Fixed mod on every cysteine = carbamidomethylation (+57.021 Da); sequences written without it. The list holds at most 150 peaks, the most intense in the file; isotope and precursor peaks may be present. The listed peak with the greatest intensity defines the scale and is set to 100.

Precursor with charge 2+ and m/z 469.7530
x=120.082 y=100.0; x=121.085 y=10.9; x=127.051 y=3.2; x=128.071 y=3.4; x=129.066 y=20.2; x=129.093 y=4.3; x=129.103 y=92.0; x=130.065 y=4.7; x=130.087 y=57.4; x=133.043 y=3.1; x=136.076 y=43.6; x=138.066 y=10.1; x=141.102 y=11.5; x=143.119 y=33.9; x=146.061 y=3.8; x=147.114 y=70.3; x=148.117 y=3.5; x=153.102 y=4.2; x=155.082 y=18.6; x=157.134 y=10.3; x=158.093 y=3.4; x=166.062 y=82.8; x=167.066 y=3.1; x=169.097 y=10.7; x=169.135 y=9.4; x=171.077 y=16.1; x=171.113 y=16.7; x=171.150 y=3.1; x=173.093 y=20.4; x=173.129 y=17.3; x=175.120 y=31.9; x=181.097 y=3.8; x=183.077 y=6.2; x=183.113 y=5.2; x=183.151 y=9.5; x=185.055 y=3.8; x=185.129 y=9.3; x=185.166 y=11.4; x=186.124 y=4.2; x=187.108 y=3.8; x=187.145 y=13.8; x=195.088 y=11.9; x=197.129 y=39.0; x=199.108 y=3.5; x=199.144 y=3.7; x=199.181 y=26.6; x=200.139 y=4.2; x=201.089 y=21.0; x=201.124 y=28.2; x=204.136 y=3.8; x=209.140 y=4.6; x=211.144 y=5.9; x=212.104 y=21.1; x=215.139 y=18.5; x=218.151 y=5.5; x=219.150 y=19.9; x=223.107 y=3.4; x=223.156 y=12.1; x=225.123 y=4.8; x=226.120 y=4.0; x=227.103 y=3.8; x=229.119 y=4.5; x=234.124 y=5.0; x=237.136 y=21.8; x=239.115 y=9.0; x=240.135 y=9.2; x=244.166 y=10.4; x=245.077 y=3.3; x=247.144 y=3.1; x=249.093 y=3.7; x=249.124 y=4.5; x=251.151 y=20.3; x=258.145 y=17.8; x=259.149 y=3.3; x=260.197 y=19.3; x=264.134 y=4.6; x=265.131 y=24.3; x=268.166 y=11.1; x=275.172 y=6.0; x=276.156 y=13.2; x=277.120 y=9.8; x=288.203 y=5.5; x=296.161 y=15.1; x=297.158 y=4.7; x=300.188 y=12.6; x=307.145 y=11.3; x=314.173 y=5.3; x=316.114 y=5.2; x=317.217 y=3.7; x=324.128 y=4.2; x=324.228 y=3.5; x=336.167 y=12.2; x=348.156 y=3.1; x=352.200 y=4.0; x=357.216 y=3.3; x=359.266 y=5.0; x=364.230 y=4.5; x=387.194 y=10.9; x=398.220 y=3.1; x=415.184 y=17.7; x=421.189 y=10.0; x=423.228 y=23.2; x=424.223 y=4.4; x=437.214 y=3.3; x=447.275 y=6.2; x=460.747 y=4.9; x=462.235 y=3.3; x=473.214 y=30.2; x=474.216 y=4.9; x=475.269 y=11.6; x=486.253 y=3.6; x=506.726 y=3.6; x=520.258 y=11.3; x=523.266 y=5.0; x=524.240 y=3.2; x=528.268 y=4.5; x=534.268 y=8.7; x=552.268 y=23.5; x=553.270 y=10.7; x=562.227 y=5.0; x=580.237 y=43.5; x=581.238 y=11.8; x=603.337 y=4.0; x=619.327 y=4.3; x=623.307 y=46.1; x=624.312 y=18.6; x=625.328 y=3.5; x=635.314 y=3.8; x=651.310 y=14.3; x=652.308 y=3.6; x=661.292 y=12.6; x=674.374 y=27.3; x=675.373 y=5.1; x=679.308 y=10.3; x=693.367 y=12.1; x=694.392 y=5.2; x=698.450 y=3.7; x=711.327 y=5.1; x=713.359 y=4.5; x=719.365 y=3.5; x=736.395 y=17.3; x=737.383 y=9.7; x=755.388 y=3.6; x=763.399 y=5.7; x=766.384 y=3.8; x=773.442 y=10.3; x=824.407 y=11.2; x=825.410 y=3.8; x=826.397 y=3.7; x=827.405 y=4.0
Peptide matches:
- (fo)-HVAEDVLK 90%
Mods: formylation on the N-terminus
Molecular formula: C41H67N11O14
Calculated mass: 937.4869 Da
Bonds covered: 6 of 7
Residues the ladder does not order: E4-D5
Annotation:
- y_1-H2O+, 129.103
- b_1+, 166.062
- y_1+, 147.114
- y_1-NH3+, 130.087
- b_5+, 580.237
- y_6+, 674.374
- b_2+, 265.131
- a_2+, 237.136
- y_2+, 260.197
- int. VAED, 415.184
- a_6+, 651.310
- b_6-H2O+, 661.292
- b_3+, 336.167
- b_5+ 13C, 581.238
- y_7+, 773.442
- b_6+, 679.308
- a_1+, 138.066
- int. AED, 316.114
- y_6+ 13C, 675.373
- b_5-H2O+, 562.227
- y_3+, 359.266
- prec-H2O++, 460.747
- y_5+, 603.337
- a_6+ 13C, 652.308
- y_1+ 13C, 148.117
- b_1+ 13C, 167.066

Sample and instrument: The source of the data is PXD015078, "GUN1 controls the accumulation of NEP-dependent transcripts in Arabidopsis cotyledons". Organism of origin: Arabidopsis thaliana. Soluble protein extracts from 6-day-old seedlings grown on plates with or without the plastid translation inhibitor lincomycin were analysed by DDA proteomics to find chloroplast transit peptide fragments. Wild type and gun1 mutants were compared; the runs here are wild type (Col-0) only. Sample conditions: strain: Col-0; genotype: wild type; material: seedlings (cotyledons); treatment: none (no lincomycin); time: 6 days after sowing; extract: soluble protein fraction. Digestion: trypsin. Instrument of acquisition: Q Exactive.